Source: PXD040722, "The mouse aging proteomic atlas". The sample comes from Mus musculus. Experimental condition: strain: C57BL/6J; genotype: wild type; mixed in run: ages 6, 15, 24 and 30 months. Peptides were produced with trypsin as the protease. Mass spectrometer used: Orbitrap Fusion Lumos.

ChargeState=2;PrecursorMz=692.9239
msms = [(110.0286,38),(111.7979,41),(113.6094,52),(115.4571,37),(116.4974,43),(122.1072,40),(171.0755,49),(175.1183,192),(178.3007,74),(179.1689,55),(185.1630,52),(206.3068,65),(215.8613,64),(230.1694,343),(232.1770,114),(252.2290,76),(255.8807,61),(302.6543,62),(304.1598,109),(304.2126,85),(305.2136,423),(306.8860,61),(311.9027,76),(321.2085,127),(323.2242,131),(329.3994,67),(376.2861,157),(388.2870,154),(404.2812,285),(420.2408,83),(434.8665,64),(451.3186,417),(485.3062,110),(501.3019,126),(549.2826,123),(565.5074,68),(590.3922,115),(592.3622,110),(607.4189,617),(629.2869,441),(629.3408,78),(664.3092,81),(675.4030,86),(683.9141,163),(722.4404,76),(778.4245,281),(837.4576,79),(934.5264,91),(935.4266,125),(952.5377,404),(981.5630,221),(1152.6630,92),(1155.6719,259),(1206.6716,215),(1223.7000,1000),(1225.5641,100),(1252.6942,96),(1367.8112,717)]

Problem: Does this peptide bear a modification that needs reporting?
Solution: Yes, the peptide is modified: a TMTpro tag on the N-terminus and a TMTpro tag on K7.

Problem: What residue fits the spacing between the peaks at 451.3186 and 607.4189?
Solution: The observed gap, 156.1003, agrees with the residue mass of arginine (R), 156.1011.

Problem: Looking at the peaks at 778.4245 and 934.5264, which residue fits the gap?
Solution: The difference is 156.1019, which corresponds to arginine (R), residue mass 156.1011.

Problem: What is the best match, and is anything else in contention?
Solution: (tmtpro)-VSTADRK(tmtpro)
P(correct): 95%

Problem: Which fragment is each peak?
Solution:
whole tag	305.21
a1	376.29
b1	404.28
y1	451.32
y2-NH3	590.39
b3	592.36
y2	607.42
parent-H2O²⁺	683.91
y3	722.44
b5	778.42
b6	934.53
y6	981.56

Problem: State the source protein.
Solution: Lipid transferase CIDEC (Cidec, P56198), residues 47 to 53.